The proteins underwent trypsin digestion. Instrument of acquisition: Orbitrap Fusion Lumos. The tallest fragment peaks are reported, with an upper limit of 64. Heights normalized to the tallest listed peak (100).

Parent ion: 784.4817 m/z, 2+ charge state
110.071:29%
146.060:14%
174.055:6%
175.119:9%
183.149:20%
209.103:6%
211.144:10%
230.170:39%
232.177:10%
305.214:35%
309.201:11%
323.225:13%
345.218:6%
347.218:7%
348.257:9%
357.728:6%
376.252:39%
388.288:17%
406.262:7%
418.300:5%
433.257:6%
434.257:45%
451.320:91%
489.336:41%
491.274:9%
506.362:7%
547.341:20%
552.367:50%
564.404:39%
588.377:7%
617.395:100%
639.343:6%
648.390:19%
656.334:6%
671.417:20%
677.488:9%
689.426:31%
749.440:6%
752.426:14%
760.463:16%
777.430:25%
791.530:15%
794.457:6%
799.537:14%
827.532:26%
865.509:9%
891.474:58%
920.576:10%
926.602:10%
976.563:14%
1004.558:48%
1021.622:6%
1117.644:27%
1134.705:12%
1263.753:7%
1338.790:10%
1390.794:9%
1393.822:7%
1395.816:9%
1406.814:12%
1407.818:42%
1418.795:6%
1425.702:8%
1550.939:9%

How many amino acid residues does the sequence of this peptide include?
Residue count: 8.

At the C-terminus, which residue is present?
Lysine [K].

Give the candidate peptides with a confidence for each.
[TMTpro]-ELTENILK[TMTpro], very high

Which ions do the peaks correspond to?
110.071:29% n/a
146.060:14% n/a
174.055:6% n/a
175.119:9% n/a
183.149:20% n/a
209.103:6% n/a
211.144:10% n/a
230.170:39% n/a
232.177:10% n/a
305.214:35% cleaved tag
309.201:11% n/a
323.225:13% n/a
345.218:6% n/a
347.218:7% n/a
348.257:9% n/a
357.728:6% n/a
376.252:39% n/a
388.288:17% n/a
406.262:7% a1
418.300:5% n/a
433.257:6% n/a
434.257:45% b1
451.320:91% y1
489.336:41% n/a
491.274:9% n/a
506.362:7% n/a
547.341:20% b2
552.367:50% n/a
564.404:39% y2
588.377:7% n/a
617.395:100% n/a
639.343:6% n/a
648.390:19% b3
656.334:6% n/a
671.417:20% n/a
677.488:9% y3
689.426:31% n/a
749.440:6% a4
752.426:14% n/a
760.463:16% n/a
777.430:25% b4
791.530:15% y4
794.457:6% n/a
799.537:14% n/a
827.532:26% n/a
865.509:9% n/a
891.474:58% b5
920.576:10% y5
926.602:10% n/a
976.563:14% a6
1004.558:48% b6
1021.622:6% y6
1117.644:27% b7
1134.705:12% y7
1263.753:7% n/a
1338.790:10% n/a
1390.794:9% n/a
1393.822:7% n/a
1395.816:9% n/a
1406.814:12% n/a
1407.818:42% n/a
1418.795:6% n/a
1425.702:8% n/a
1550.939:9% n/a

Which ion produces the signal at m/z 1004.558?
m/z 1004.558 is due to b6, that is, the first 6 residues (ELTENI), charge 1+.